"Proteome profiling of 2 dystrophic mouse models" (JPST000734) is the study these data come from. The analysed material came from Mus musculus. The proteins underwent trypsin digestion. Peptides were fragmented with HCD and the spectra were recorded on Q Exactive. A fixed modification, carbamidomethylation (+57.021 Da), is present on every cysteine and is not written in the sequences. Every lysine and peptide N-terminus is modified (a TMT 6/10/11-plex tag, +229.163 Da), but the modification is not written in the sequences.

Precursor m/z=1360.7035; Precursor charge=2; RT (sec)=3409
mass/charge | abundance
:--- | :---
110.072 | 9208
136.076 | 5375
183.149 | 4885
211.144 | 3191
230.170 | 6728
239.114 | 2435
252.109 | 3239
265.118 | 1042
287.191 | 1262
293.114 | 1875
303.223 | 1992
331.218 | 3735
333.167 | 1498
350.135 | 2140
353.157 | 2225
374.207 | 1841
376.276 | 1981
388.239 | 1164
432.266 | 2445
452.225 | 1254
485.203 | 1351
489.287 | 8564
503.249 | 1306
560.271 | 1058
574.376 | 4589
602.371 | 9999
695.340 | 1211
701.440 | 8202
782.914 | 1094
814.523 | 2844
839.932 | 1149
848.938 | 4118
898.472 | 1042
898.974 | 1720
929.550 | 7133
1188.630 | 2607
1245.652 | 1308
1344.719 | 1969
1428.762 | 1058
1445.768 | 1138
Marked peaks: 331.218 b1, 432.266 b2, 489.287 b3, 602.371 b4, 701.440 b5, 814.523 b6, 929.550 b7, 1188.630 b10, 1245.652 b11, 1344.719 b12, 1445.768 b13, 848.938 b15++, 898.472 b16++, 782.914 b14-H2O++, 839.932 b15-H2O++, 303.223 a1, 574.376 a4, 183.149 int. PI-CO, 211.144 int. PI, 239.114 int. TH, 252.109 int. HN, 265.118 int. YE-CO, 293.114 int. YE, 350.135 int. YEG, 353.157 int. THN, 374.207 int. PIY, 452.225 int. VTHN, 503.249 int. PIYE, 560.271 int. PIYEG, 110.072 imm H, 136.076 imm Y, 230.170 whole tag, 898.974 b16++ isotope
Plausible peptides:
1) TTGIVLDSGDGVTHNVPIYEGYAL (99%)
Modified residues: only the fixed ones
Precursor error: +0.6 ppm
Share of listed intensity explained: 92%
Backbone bonds with an ion: 13 of 23
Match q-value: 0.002
Peptide ends: one end was not made by the enzyme
Residues whose order the peaks leave open: S8-D10, H14-N15, P17-L24